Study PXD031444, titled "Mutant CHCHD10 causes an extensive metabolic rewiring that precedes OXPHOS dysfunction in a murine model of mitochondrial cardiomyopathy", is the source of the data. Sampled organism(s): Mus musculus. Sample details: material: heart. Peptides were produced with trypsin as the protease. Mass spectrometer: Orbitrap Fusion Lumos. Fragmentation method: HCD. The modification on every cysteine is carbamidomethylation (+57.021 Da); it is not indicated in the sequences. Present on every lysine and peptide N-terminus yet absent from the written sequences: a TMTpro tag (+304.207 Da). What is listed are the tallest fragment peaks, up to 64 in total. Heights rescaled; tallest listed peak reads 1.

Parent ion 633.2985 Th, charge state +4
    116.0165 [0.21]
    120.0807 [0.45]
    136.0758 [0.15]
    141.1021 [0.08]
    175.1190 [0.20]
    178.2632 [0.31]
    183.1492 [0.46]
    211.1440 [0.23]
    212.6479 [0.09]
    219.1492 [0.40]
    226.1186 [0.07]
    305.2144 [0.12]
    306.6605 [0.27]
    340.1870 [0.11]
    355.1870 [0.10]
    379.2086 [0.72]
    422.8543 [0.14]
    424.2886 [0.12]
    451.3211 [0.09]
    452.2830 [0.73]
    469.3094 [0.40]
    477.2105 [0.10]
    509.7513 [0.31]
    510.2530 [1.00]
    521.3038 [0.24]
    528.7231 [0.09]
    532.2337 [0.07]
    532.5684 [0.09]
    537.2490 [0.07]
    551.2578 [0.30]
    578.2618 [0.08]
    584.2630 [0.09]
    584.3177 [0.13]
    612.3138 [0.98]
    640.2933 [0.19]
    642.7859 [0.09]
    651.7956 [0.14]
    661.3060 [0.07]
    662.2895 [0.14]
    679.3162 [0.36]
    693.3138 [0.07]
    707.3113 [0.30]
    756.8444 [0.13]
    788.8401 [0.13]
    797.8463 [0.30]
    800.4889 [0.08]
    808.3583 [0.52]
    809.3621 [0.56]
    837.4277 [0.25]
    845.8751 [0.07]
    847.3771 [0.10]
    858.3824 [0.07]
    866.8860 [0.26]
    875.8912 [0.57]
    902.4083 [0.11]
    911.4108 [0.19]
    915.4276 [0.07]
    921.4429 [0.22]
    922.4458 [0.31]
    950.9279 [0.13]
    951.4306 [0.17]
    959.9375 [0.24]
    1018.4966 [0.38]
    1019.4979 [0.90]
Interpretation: none found